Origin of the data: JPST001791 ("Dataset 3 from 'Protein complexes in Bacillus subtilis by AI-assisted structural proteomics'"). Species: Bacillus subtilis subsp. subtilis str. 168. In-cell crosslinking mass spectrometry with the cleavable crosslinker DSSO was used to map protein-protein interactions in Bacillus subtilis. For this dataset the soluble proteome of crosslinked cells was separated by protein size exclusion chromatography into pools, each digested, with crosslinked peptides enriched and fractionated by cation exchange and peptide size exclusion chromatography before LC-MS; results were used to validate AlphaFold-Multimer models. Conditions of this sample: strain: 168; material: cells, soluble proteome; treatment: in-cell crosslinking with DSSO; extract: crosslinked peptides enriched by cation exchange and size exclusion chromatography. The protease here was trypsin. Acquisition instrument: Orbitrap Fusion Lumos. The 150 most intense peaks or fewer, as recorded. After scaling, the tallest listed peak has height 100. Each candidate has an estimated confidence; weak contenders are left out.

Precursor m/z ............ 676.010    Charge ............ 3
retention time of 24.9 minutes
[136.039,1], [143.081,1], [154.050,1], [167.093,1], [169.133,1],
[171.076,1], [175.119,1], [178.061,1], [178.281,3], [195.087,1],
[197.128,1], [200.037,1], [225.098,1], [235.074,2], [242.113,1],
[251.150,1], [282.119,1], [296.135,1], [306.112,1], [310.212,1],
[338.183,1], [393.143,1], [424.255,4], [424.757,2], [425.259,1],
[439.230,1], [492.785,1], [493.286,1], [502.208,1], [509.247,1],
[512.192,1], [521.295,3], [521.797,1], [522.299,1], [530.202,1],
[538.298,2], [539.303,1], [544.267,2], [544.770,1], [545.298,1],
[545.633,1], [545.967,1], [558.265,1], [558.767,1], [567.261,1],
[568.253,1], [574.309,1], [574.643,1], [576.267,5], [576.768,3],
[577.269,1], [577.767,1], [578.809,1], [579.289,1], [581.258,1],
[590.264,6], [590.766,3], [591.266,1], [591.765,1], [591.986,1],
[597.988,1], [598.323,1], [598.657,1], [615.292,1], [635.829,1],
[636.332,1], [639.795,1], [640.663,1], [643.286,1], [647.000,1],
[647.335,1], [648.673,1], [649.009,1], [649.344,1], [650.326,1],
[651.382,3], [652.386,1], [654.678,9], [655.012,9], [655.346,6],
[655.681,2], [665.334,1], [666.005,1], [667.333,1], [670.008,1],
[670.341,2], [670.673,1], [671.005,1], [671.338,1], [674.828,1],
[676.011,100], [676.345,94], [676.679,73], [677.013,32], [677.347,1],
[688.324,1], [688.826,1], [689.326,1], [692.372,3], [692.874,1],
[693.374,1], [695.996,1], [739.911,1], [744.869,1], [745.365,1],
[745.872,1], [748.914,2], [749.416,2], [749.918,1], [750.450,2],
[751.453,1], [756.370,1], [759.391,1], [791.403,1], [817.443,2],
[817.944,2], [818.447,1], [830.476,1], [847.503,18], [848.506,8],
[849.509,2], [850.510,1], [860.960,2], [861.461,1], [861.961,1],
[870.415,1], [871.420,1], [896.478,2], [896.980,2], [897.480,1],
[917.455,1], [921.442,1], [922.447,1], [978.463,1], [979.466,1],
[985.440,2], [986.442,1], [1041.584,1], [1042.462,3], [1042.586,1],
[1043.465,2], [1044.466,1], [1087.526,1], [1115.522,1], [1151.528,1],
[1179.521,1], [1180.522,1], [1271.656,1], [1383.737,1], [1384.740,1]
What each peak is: 175.119 (y1), 439.230 (y3), 538.298 (y4), 651.382 (y5), 750.450 (y6), 847.503 (y7), 424.255 (y7^2+), 492.785 (y8^2+), 1041.584 (y9), 521.295 (y9^2+), 578.809 (y10^2+), 635.829 (y11^2+), 1383.737 (y12), 692.372 (y12^2+), 748.914 (y13^2+), 817.443 (y14^2+), 860.960 (y15^2+), 574.309 (y15^3+), 896.478 (y16^2+), 597.988 (y16^3+), 647.000 (y17^3+), 235.074 (b2), 306.112 (b3), 393.143 (b4), 530.202 (b5), 643.286 (b6), 756.370 (b7), 870.415 (b8), 985.440 (b9), 1042.462 (b10), 1179.521 (b11), 590.264 (b11^2+), 688.324 (b13^2+), 744.869 (b14^2+), 830.476 (y7-NH3), 739.911 (y13-H2O^2+), 171.076 (b2-CH4SO), 242.113 (b3-CH4SO), 512.192 (b5-H2O), 579.289 (b6-CH4SO), 921.442 (b9-CH4SO), 978.463 (b10-CH4SO), 1115.522 (b11-CH4SO), 581.258 (b11-H2O^2+), 917.455 (b17-H2O^2+), 502.208 (a5), 615.292 (a6), 1151.528 (a11), 654.678 (p-CH4SO^3+), 670.008 (p-H2O^3+), 670.341 (p-NH3^3+), 676.011 (p^3+), 167.093 (int. GH-CO), 169.133 (int. PV-CO), 195.087 (int. GH), 197.128 (int. PV), 225.098 (int. SH), 251.150 (int. HI), 296.135 (int. ASH), 310.212 (int. PVL), 338.183 (int. SHI), 424.757 (y7^2+ isotope), 425.259 (y7^2+ 2nd isotope), 493.286 (y8^2+ isotope), 521.797 (y9^2+ isotope), 522.299 (y9^2+ 2nd isotope), 539.303 (y4 isotope), 574.643 (y15^3+ isotope), 590.766 (b11^2+ isotope), 591.266 (b11^2+ 2nd isotope), 591.765 (b11^2+ 3rd isotope), 598.323 (y16^3+ isotope), 598.657 (y16^3+ 2nd isotope), 636.332 (y11^2+ isotope), 647.335 (y17^3+ isotope), 652.386 (y5 isotope), 655.012 (p-CH4SO^3+ isotope), 655.346 (p-CH4SO^3+ 2nd isotope), 655.681 (p-CH4SO^3+ 3rd isotope), 670.673 (p-NH3^3+ isotope), 671.005 (p-NH3^3+ 2nd isotope), 671.338 (p-NH3^3+ 3rd isotope), 676.345 (p^3+ isotope), 676.679 (p^3+ 2nd isotope), 677.013 (p^3+ 3rd isotope), 688.826 (b13^2+ isotope), 689.326 (b13^2+ 2nd isotope), 692.874 (y12^2+ isotope), 693.374 (y12^2+ 2nd isotope), 745.365 (b14^2+ isotope), 745.872 (b14^2+ 2nd isotope), 749.416 (y13^2+ isotope), 749.918 (y13^2+ 2nd isotope), 751.453 (y6 isotope), 817.944 (y14^2+ isotope), 818.447 (y14^2+ 2nd isotope), 848.506 (y7 isotope), 849.509 (y7 2nd isotope), 850.510 (y7 3rd isotope), 861.461 (y15^2+ isotope), 861.961 (y15^2+ 2nd isotope), 896.980 (y16^2+ isotope), 897.480 (y16^2+ 2nd isotope), 922.447 (b9-CH4SO isotope), 979.466 (b10-CH4SO isotope), 986.442 (b9 isotope), 1042.586 (y9 isotope), 1043.465 (b10 isotope), 1044.466 (b10 2nd isotope), 1180.522 (b11 isotope), 1384.740 (y12 isotope)
Candidate peptides:
#1 SM(ox)ASHILNDGHPVLVYTR - 99%
Chemical formula: C88H140N26O27S | Theoretical neutral mass: 2025.0102 Da | Share of listed intensity explained: 94% | Organism: Bacillus subtilis | Observed mass: 2025.008 Da | Stretches of unproven order: Y16-T17